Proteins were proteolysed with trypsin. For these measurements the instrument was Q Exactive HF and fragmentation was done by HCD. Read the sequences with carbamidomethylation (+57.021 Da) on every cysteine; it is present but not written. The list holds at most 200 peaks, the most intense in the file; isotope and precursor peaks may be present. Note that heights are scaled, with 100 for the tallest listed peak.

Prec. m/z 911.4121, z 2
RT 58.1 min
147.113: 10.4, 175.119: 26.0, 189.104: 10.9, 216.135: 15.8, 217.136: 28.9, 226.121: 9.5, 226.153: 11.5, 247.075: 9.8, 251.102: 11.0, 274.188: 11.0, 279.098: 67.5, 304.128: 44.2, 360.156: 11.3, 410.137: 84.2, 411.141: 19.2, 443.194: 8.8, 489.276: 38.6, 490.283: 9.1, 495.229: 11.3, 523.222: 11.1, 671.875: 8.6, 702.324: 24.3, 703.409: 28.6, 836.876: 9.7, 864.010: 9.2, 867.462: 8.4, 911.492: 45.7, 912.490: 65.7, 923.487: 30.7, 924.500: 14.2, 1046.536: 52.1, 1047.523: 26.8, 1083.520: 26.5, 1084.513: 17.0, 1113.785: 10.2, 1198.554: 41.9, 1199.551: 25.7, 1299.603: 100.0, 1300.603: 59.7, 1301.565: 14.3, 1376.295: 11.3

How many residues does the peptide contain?
Number of residues: 15.

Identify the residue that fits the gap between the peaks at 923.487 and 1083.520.
Gap of 160.033 observed, consistent with residue mass 160.031 for cysteine (C) with carbamidomethylation.

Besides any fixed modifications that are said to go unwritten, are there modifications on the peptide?
None to report.

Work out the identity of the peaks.
175.119 [y1], 247.075 [DM internal], 251.102 [a2], 274.188 [y2], 279.098 [b2], 360.156 [DMI internal], 410.137 [b3], 411.141 [b3 isotope], 489.276 [y4], 490.283 [y4 isotope], 495.229 [a4], 523.222 [b4], 703.409 [y6], 923.487 [y8], 1083.520 [y9], 1198.554 [y10], 1199.551 [y10 isotope], 1299.603 [y11], 1300.603 [y11 isotope]

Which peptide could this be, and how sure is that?
1. YDMITDCGYTISQVR	99%

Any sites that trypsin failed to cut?
Count: 0.